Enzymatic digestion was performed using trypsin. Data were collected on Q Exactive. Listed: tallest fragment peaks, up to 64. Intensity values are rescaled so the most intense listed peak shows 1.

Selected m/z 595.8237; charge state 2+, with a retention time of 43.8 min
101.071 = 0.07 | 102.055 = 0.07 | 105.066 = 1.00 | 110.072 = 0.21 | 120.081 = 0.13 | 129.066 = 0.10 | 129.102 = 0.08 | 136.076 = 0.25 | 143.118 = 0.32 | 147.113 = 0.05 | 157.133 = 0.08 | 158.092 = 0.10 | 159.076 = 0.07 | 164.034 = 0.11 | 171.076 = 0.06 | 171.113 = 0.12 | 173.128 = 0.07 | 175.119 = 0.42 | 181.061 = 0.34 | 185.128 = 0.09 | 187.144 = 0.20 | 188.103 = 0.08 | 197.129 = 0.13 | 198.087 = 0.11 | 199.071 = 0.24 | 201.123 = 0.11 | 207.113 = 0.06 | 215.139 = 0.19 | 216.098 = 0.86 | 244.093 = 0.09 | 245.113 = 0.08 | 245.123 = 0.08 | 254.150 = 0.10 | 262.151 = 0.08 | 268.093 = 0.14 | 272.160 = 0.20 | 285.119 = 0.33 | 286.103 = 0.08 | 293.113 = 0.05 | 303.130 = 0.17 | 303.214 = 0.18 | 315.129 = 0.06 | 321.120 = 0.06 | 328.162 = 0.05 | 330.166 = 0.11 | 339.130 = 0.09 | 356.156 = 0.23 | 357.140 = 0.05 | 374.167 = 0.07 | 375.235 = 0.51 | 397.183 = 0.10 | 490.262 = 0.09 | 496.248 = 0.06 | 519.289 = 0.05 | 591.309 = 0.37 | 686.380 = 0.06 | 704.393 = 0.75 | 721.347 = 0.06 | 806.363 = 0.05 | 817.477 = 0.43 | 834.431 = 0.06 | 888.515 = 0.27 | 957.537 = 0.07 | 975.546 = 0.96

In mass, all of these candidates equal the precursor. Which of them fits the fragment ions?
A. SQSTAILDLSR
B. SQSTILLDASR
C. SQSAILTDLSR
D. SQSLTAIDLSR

Answer: C

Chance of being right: 99%
Labelled peaks: immonium Q (101.071), internal AI-CO (157.133), y1-NH3 (158.092), internal SA (159.076), internal LS-CO (173.128), y1 (175.119), internal AI (185.128), internal LT-CO (187.144), a2 (188.103), internal LT-H2O (197.129), b2-H2O (198.087), b2-NH3 (199.071), internal LS (201.123), internal LT (215.139), b2 (216.098), y2-NH3 (245.123), internal SAI-H2O (254.150), y2 (262.151), internal SAI (272.160), b3-H2O (285.119), b3-NH3 (286.103), b3 (303.130), internal LTD (330.166), b4-H2O (356.156), b4-NH3 (357.140), b4 (374.167), y3 (375.235), y4 (490.262), y5 (591.309), y6-H2O (686.380), y6 (704.393), y7 (817.477), y8 (888.515), y9-H2O (957.537), y9 (975.546)